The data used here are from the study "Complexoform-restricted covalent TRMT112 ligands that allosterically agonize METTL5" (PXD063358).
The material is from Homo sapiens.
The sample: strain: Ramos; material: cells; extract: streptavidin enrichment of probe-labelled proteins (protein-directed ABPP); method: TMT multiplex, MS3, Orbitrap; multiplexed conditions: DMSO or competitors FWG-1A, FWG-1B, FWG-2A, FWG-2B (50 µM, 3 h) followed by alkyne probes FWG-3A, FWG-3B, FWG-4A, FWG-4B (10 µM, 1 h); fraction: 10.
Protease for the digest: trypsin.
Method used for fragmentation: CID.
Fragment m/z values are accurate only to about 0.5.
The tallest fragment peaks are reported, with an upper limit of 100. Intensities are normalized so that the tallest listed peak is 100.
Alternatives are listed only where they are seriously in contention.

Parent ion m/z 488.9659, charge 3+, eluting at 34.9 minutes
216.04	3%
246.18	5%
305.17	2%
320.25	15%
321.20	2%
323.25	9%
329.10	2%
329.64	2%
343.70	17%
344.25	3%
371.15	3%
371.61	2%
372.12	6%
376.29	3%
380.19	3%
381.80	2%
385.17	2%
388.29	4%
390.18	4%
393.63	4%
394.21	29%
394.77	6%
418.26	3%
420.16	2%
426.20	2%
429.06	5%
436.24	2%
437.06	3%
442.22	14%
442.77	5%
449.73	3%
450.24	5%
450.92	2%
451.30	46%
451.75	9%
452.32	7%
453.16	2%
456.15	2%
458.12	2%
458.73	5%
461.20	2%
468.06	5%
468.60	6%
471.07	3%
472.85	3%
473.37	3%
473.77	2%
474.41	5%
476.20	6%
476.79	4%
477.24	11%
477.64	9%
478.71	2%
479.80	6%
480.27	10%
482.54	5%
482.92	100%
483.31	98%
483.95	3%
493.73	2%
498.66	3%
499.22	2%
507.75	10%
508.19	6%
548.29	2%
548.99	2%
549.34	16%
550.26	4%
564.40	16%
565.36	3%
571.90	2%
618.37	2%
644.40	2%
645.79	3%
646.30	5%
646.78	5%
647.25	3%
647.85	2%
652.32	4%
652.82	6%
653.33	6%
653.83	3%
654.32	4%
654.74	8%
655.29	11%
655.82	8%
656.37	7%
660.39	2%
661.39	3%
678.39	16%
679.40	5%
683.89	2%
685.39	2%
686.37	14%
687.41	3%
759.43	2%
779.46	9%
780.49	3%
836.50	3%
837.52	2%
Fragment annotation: {"343.70": "b3++", "394.21": "b4++", "436.24": "b1", "442.22": "b5-H2O++", "451.30": "y1", "482.92": "precursor-H2O+++", "507.75": "b6++", "549.34": "b2", "550.26": "b2 iso1", "564.40": "y2", "565.36": "y2 iso1", "678.39": "y3", "679.40": "y3 iso1", "686.37": "b3", "687.41": "b3 iso1", "779.46": "y4", "780.49": "y4 iso1"}
Candidate sequences:
1. [+304.2071]-MIHTNLK[+304.2071] (firm, 98%)
Calculated mass: 1463.8780 Da; Mass error: -1.4 ppm; Share of listed intensity explained: 41%; Cleavages seen: 6 of 6; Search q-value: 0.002; Precursor neutral mass: 1463.876 Da